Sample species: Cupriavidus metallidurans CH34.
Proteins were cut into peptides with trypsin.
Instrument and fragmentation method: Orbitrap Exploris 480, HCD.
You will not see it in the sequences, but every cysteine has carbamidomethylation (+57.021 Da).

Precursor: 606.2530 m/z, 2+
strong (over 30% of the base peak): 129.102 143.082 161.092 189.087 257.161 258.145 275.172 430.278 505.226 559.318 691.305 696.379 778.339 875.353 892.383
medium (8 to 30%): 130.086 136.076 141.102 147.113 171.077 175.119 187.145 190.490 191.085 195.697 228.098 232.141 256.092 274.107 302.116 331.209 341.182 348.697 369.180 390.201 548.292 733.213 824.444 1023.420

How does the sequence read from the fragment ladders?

A precursor at m/z 606.2530 with charge 2+ means a neutral mass of 1210.491 Da.

y series, C-terminal end first, starting from the mass of water plus a proton (19.018):
y1 147.113: +128.095 = K
y2 275.172: +128.059 = Q
y3 390.201: +115.029 = D
y4 505.226: +115.025 = D
y5 691.305: +186.079 = W
y6 778.339: +87.034 = S
y7 892.383: +114.044 = N
y8 1023.420: +131.037 = M
Mass difference, last y ion to MH+: 188.08 = perhaps G + M, or S + T (order unknown)

These steps get as far as <gap 188.08>MNSWDDQK, leaving the gaps open.

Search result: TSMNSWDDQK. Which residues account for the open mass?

188.08 Da is TS, whose residues add up to 188.080.
Calculated mass 1210.492 Da; observed 1210.491 Da.

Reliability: 99%
Explained peaks:
| m/z | ion |
|---|---|
| 129.10 | y1-H2O |
| 130.09 | y1-NH3 |
| 147.11 | y1 |
| 161.09 | a2 |
| 171.08 | b2-H2O |
| 189.09 | b2 |
| 257.16 | y2-H2O |
| 258.15 | y2-NH3 |
| 275.17 | y2 |
| 302.12 | b3-H2O |
| 390.20 | y3 |
| 505.23 | y4 |
| 691.31 | y5 |
| 778.34 | y6 |
| 875.35 | y7-NH3 |
| 892.38 | y7 |
| 1023.42 | y8 |